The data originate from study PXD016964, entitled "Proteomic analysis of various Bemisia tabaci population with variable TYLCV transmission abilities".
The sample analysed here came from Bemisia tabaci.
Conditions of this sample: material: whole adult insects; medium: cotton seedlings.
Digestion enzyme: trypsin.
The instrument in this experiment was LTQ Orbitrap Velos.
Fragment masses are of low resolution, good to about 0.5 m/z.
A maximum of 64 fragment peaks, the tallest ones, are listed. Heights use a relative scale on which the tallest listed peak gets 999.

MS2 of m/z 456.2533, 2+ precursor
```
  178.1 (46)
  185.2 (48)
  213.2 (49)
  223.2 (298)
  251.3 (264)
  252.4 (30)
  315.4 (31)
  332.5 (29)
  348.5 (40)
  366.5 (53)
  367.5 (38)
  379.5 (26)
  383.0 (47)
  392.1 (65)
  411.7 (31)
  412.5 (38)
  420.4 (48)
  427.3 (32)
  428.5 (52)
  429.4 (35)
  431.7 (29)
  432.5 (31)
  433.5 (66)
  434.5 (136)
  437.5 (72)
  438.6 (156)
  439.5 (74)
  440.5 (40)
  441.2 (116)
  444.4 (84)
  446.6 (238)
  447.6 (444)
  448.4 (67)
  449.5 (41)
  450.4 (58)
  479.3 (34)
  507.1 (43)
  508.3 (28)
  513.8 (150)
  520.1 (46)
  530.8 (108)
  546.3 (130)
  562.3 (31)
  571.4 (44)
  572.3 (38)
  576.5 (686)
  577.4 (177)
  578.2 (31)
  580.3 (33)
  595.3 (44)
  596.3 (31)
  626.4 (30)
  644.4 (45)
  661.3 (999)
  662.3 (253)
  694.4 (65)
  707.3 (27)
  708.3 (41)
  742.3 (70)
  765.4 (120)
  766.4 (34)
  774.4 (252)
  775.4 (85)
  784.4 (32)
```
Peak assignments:
546.3 y5
661.3 y6 +D
774.4 y7 +I
251.3 b2 +HI
479.3 b4 +DL
580.3 b5 +T
694.4 b6 +N
765.4 b7 +A
562.3 b5-H2O
223.2 a2
447.6 parent-H2O++
662.3 y6 iso1
766.4 b7 iso1
775.4 y7 iso1
Sequences that fit:
1) HIDLTNAK [99%]
Formula: C39H66N12O13 | Explained intensity: 46% | Bonds covered: 7 of 7 | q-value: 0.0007 | Protein: Alanine--tRNA ligase (BEMITA_LOCUS2084, A0A9P0EZM5) | Precursor neutral mass: 910.492 Da | Residues the ladder does not order: none